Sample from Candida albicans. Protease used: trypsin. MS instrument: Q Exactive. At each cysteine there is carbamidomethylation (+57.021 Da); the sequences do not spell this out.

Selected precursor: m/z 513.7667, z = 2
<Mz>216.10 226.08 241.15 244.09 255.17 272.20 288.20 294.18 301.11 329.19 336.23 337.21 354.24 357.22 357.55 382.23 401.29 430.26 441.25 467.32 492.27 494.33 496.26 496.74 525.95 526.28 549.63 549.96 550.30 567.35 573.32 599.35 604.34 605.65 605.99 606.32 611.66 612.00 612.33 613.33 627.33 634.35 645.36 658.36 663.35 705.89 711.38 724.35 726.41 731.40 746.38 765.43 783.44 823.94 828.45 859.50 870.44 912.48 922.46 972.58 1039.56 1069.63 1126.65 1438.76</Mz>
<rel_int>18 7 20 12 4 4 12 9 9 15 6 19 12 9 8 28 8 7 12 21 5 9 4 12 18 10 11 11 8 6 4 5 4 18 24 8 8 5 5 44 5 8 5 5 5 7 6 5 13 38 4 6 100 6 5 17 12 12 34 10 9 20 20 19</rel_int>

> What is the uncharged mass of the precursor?
The m/z less the proton mass (1.00728), all multiplied by 2, is 1025.519 Da.

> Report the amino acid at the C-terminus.
Lysine (K).

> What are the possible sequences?
NEGITAFFK, confident

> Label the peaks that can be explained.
[(216.10, "a2+"), (226.08, "b2-H2O+"), (244.09, "b2+"), (294.18, "y2+"), (301.11, "b3+"), (441.25, "y3+"), (613.33, "y5+"), (726.41, "y6+"), (765.43, "y7-H2O+"), (783.44, "y7+"), (912.48, "y8+")]
Further peaks fit a co-eluting peptide: LRENNKDLVENIHAVSIGPLKSQDILR, 6+, precursor 512.79. Ions: y2+ 288.20, y3+ 401.29, y6+ 731.40, y7+ 859.50, b7+ 870.44, y8+ 972.58, y9+ 1069.63, y10+ 1126.65, b12+ 1438.76